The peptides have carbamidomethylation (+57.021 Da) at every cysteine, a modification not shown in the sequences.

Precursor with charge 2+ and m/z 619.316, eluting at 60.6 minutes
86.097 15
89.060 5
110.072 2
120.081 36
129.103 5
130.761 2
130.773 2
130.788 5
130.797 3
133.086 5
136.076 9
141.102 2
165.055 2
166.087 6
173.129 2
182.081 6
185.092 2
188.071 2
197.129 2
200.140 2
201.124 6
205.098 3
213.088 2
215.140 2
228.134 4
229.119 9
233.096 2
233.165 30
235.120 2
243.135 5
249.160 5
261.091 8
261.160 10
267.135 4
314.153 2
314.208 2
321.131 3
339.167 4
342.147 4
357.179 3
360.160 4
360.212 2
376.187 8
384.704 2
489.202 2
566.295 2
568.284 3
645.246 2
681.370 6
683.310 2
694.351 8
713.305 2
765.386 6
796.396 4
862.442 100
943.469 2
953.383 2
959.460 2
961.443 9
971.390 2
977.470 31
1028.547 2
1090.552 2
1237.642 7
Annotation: y7 = 862.442, Imm-F = 120.081, y8 = 977.470, a2 = 233.165, Imm-L/I = 86.097, b2 = 261.160, Imm-Y = 136.076, internal-LD = 229.119, b3 = 376.187, y5 = 694.351, internal-PAQRDL = 681.370, y6 = 765.386, y1 = 182.081, internal-LD-CO = 201.124, y5-NH3++ = 339.167, internal-PAQRD = 568.284, b8 = 943.469, internal-DP-CO = 185.092, y9 = 1090.552, internal-DP = 213.088, y8-H2O = 959.460, y4 = 566.295
Leading candidate: FLDPAQRDLY
Confidence: 0.99
Mods: none
Chemical formula: C57H84N14O17
Share of listed intensity explained: 68%
Species: Homo sapiens
Neutral mass: 1236.617 Da
Order not shown by the fragments: R7-D8

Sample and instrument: The sample was prepared from Homo sapiens. Recorded for this sample: strain: Fibro-iPSC; material: cells; treatment: interferon gamma; dose: 40 ng/mL; time: 72 hours; extract: MHC class I immunoprecipitation (W6/32). Peptides analyzed as is, no protease digest. Acquisition instrument: Q Exactive HF.